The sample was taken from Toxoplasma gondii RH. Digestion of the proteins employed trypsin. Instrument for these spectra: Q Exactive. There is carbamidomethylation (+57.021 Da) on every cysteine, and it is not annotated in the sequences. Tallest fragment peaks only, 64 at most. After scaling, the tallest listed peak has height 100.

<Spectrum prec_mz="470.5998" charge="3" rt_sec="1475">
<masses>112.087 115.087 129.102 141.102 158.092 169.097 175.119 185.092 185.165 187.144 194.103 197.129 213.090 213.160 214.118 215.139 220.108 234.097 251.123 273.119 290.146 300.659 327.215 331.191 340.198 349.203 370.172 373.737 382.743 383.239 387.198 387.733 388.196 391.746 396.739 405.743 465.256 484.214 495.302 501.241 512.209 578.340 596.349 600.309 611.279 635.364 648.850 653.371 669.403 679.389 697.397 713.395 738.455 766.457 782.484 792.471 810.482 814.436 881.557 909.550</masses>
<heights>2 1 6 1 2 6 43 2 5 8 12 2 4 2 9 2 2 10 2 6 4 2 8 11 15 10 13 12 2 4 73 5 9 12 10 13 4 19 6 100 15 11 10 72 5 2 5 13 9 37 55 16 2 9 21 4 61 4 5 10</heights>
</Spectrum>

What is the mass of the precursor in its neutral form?
(m/z − 1.00728) × 3 = 1408.778 Da.

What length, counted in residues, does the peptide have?
A total of 13 residues.

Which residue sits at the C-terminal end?
Arginine (R)

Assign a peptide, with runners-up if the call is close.
LGRPATTLVNPDR - 0.99

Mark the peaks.
501.241  y4
387.198  y3
600.309  y5
810.482  b8
697.397  b7
175.119  y1
679.389  b7-H2O
782.484  a8
484.214  y4-NH3
713.395  y6
340.198  b7-H2O^2
370.172  y3-NH3
405.743  b8^2
194.103  y3^2
578.340  b6-H2O
349.203  b7^2
596.349  b6
396.739  b8-H2O^2
909.550  b9
214.118  int. VN
669.403  a7
327.215  b3
187.144  int. TL-CO
495.302  b5
169.097  int. PA
273.119  y2-NH3
881.557  a9
185.165  int. LV-CO
648.850  y12^2
814.436  y7
792.471  b8-H2O
290.146  y2
215.139  int. TL
158.092  y1-NH3
251.123  y4^2
300.659  y5^2
213.160  int. LV
112.087  imm R-NH3
197.129  int. TL-H2O
141.102  int. PA-CO

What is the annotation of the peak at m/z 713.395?
At m/z 713.395 the ion is y6, which denotes the last 6 residues (LVNPDR), charge 1+.

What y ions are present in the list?
y1, y2, y3, y4, y5, y6, y7 and y12.